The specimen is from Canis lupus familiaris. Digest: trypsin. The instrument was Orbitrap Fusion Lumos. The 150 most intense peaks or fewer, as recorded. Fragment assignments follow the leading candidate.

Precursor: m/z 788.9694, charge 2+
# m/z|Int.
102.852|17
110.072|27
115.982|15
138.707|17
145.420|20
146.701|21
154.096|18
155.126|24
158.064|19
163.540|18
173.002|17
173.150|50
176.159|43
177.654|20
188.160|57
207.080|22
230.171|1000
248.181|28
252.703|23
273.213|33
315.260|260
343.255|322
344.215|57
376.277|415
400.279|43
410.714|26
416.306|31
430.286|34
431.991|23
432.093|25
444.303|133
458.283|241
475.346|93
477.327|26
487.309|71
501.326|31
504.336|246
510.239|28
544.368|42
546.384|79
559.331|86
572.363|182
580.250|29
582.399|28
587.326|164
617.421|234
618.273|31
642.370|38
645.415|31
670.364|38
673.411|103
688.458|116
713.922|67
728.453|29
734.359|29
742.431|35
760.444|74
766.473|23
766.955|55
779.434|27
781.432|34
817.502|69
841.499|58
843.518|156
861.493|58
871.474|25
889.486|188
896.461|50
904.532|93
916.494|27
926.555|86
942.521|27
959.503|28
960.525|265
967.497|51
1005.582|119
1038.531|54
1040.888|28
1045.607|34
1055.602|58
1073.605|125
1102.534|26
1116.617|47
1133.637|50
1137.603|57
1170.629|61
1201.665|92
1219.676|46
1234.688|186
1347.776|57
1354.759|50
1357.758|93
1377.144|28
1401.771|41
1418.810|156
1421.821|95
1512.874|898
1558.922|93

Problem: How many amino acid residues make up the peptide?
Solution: 10 amino acid residues.

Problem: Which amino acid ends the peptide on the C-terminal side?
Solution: K (lysine).

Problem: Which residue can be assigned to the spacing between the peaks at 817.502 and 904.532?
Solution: The distance between the peaks is 87.030, which fits the residue mass of serine (S), 87.032.

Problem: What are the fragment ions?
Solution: 230.17 -> tag ion | 315.26 -> a1 | 343.26 -> b1 | 376.28 -> y1 | 416.31 -> a2 | 444.30 -> b2 | 487.31 -> y2-NH3 | 504.34 -> y2 | 544.37 -> a3 | 572.36 -> b3 | 617.42 -> y3 | 645.42 -> a4 | 673.41 -> b4 | 688.46 -> y4 | 742.43 -> b5-H2O | 760.44 -> b5 | 817.50 -> y5 | 861.49 -> a6 | 871.47 -> b6-H2O | 889.49 -> b6 | 904.53 -> y6 | 942.52 -> b7-H2O | 960.53 -> b7 | 1005.58 -> y7 | 1045.61 -> a8 | 1055.60 -> b8-H2O | 1073.61 -> b8 | 1116.62 -> y8-NH3 | 1133.64 -> y8 | 1201.67 -> b9 | 1234.69 -> y9

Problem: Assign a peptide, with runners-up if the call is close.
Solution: [+229.1629]-LTQTSEAIQK[+229.1629], 0.99

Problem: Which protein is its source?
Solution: Sad1 and UNC84 domain containing 1 (SUN1, A0A8C0QQ82), residues 587 to 596.

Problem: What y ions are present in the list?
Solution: y1, y2, y3, y4, y5, y6, y7, y8 and y9.

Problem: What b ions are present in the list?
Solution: b1, b2, b3, b4, b5, b6, b7, b8 and b9.

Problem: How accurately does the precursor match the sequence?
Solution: With a calculated m/z of 788.9692, the error comes to +0.3 ppm.